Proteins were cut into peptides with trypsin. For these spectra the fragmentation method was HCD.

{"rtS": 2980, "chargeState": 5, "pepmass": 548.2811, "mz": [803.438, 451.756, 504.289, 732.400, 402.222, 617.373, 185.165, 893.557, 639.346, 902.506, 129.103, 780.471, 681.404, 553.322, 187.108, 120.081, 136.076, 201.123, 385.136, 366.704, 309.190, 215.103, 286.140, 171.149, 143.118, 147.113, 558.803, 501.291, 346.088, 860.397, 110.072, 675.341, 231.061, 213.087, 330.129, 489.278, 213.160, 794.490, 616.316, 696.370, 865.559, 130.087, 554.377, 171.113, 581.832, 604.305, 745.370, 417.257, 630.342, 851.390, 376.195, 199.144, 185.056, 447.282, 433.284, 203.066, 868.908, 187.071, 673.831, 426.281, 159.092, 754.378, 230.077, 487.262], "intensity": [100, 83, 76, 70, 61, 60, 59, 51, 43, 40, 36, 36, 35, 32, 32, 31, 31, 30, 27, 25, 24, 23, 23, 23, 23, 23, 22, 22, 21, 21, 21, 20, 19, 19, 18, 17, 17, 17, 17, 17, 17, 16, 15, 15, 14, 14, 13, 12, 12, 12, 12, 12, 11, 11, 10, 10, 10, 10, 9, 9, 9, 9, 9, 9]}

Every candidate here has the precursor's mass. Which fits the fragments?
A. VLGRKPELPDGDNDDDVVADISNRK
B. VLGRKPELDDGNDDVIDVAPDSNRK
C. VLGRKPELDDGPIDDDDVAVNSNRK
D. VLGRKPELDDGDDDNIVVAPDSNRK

Answer: A

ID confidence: 0.99
Ions assigned: y1-H2O = 129.103 | y1-NH3 = 130.087 | internal-LG-CO = 143.118 | y1 = 147.113 | internal-LG = 171.113 | internal-VV-CO = 171.149 | a2 = 185.165 | internal-AD = 187.071 | internal-DV-CO = 187.108 | internal-VV = 199.144 | internal-IS = 201.123 | internal-DD-CO = 203.066 | internal-PD = 213.087 | b2 = 213.160 | internal-DV = 215.103 | internal-DN = 230.077 | internal-DD = 231.061 | internal-VAD = 286.140 | y5²⁺ = 309.190 | internal-DDV = 330.129 | internal-DDD = 346.088 | y6²⁺ = 366.704 | internal-PDGD = 385.136 | y7²⁺ = 402.222 | y3 = 417.257 | b4 = 426.281 | b8²⁺ = 447.282 | y8²⁺ = 451.756 | y4-NH3 = 487.262 | y9²⁺ = 501.291 | y4 = 504.289 | b10²⁺ = 553.322 | b5 = 554.377 | y10²⁺ = 558.803 | b11²⁺ = 581.832 | y11²⁺ = 616.316 | y5 = 617.373 | b12-H2O²⁺ = 630.342 | b12²⁺ = 639.346 | y12²⁺ = 673.831 | b13²⁺ = 696.370 | y6 = 732.400 | b21³⁺ = 745.370 | b7 = 780.471 | y7 = 803.438 | b16-NH3²⁺ = 860.397 | a8 = 865.559 | b16²⁺ = 868.908 | b8 = 893.557 | y8 = 902.506